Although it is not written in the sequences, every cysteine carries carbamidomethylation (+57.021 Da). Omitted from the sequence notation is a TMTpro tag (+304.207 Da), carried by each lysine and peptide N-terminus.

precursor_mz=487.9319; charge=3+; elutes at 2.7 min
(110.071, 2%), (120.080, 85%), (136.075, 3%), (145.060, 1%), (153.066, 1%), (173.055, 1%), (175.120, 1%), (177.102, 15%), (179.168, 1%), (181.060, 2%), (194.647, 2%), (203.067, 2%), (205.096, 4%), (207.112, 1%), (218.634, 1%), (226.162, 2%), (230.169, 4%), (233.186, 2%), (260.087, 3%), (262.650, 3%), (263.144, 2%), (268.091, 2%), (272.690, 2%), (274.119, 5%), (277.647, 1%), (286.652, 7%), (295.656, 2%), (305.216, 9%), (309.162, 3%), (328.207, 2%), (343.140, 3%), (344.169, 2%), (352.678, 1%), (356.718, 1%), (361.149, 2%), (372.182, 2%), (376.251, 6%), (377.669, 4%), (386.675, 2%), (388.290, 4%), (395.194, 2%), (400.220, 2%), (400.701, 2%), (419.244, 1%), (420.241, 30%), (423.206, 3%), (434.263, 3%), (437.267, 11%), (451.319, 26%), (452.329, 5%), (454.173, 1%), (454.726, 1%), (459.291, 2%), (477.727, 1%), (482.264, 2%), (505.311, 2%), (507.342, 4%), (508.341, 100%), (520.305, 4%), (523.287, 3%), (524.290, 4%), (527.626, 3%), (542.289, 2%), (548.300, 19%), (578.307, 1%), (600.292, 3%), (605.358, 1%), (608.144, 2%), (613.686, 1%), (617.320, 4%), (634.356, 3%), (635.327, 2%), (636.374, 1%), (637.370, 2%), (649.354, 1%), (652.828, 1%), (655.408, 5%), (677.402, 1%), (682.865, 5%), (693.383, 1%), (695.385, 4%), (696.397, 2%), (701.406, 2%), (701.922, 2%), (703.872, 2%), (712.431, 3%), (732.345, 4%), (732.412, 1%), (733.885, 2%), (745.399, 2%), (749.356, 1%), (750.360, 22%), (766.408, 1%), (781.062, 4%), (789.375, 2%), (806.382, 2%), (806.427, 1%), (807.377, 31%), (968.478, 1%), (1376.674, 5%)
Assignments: y1 = 451.319, y1++ = 226.162, y2 = 508.341, y3 = 655.408, y3++ = 328.207, y4 = 712.431, y4++ = 356.718, b1 = 420.241, b2 = 548.300, b3 = 635.327, b4 = 750.360, b5 = 807.377, b3-H2O = 617.320, b4-H2O = 732.345, b5-H2O = 789.375, a2 = 520.305, internal DG-CO = 145.060, internal DG = 173.055, internal GF-CO = 177.102, internal SD = 203.067, internal GF = 205.096, internal SDG = 260.087, Imm-F = 120.080, tag ion = 305.216
First choice: DQSDGFGK [0.99]
Modifications: only the fixed ones | Elemental formula: C51[13C]14H102N12[15N]4O21 | Backbone bonds with an ion: 7 of 7 | Protein match: Scinderin (SCIN, Q9Y6U3) | Protein's organism: Homo sapiens | Neutral mass: 1460.774 Da

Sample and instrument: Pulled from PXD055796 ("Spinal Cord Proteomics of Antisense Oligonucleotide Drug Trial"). The sample was sourced from Homo sapiens. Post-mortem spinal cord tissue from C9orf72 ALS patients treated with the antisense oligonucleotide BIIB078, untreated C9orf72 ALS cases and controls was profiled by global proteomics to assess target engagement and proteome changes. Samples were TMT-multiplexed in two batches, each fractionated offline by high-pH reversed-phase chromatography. Sample conditions: run type: fraction series; material: spinal cord tissue; extract: high-pH reversed-phase peptide fraction; fraction: 62. Proteins were cut into peptides with trypsin. The peptide ions were fragmented by HCD; the mass spectrometer was Orbitrap Astral.